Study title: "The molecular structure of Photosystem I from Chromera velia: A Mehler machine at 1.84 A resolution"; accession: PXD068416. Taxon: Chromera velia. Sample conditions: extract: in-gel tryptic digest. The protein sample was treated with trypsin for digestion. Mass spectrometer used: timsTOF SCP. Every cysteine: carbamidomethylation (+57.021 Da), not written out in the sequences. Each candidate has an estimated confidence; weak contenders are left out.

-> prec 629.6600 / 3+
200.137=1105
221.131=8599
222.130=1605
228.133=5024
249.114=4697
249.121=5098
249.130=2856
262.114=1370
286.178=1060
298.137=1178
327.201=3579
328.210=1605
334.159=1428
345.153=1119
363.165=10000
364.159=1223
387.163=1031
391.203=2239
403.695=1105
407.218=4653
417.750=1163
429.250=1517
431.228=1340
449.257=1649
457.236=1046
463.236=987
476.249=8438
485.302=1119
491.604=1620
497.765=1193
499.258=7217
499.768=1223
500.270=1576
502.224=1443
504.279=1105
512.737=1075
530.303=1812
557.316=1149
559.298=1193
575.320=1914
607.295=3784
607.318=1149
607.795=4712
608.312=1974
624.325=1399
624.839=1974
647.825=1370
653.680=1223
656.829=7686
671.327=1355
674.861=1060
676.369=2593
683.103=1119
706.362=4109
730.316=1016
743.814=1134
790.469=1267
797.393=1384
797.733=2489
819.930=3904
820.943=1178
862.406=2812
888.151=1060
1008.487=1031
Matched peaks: 363.165 is b3, 221.131 is a2, 476.249 is b4, 656.829 is b12²⁺, 499.258 is y9²⁺, 249.121 is b2, 228.133 is internal NL, 607.795 is y11²⁺ isotope, 407.218 is y7²⁺, 706.362 is y13²⁺, 819.930 is y15²⁺, 607.295 is y11²⁺, 327.201 is y3-CH4SO, 676.369 is y6, 391.203 is y3, 575.320 is b5, 647.825 is b12-H2O²⁺, 557.316 is b5-H2O, 607.318 is internal PSHTAI, 345.153 is b3-H2O, 200.137 is internal NL-CO, 504.279 is y4
Shortlist:
* TFNLVVSEPSHTAIM[+15.9949]PK (almost certain, 99%)
Modified residues: oxidation on M15; Calculated mass: 1885.9608 Da; Matched intensity: 59%; Cleavages seen: 11 of 16; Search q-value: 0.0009; Protein match: photosystem I (psaB, D9IXI4); Protein positions: 22-38; Order not fixed by the main ion series: T1-F2, S7-E8, P9-S10, M15-K17